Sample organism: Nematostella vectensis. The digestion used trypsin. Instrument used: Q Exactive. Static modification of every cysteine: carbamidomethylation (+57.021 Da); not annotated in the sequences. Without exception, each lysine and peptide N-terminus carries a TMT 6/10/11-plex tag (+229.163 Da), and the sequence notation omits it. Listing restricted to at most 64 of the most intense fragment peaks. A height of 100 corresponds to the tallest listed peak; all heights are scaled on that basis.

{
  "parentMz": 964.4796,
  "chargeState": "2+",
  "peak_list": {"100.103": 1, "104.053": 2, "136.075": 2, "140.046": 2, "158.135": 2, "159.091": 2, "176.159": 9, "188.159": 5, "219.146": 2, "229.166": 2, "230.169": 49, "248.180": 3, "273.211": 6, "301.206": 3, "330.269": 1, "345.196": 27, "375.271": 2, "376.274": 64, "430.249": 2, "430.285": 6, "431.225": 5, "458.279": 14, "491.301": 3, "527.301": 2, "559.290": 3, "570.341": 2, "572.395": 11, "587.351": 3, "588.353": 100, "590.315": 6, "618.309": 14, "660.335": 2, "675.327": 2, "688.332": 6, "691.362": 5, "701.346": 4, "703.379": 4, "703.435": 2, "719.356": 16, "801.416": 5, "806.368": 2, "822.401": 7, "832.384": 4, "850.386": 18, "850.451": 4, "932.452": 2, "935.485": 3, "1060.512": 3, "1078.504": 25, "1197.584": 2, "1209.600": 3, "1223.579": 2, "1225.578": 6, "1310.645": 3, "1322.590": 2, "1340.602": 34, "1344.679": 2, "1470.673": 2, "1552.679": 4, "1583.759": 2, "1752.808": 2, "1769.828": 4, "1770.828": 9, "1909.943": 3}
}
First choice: DLCTMIDFDPDK (99%)
PTMs: only the fixed ones | Chemical formula: C78[13C]8H136N16[15N]2O27S2 | Theoretical neutral mass: 1926.9473 Da | Precursor neutral mass: 1926.945 Da | Order not fixed by the main ion series: M5-D7
Peak assignments:
y(1): 376.27
y(2): 491.30
y(3): 588.35
y(4): 703.38
y(5): 850.45
y(8): 1209.60
y(9): 1310.65
y(10): 1470.67
y(11): 1583.76
b(1): 345.20
b(2): 458.28
b(3): 618.31
b(4): 719.36
b(7): 1078.50
b(8): 1225.58
b(9): 1340.60
b(11): 1552.68
y(3)-H2O: 570.34
b(4)-H2O: 701.35
b(5)-H2O: 832.38
b(9)-H2O: 1322.59
a(2): 430.29
a(3): 590.32
a(4): 691.36
a(8): 1197.58
M immonium: 104.05
intact tag: 230.17